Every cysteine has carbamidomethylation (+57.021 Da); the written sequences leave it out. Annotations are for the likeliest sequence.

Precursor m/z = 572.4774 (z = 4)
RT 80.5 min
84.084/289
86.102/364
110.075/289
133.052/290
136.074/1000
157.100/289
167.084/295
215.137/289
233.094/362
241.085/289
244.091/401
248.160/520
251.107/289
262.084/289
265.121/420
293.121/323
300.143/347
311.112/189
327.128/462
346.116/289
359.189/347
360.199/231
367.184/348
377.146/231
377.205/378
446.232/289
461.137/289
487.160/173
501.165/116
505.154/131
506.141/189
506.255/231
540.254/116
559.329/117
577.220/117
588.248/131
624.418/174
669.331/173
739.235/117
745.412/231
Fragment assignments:
- y2, 248.160
- y3, 377.205
- y4, 506.255
- b2, 244.091
- y3-18, 359.189
- b3-18, 327.128
- b4-18, 487.160
- int(CGQ), 346.116
- immonium Y, 136.074
Proposed peptide: DQTCCGQPSYNSGYYEETK [about even]
Measured neutral mass: 2285.880 Da

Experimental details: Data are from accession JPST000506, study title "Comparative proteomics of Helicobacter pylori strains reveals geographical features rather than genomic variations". Experimental condition: organism: Helicobacter pylori. Peptides were generated by digestion with trypsin.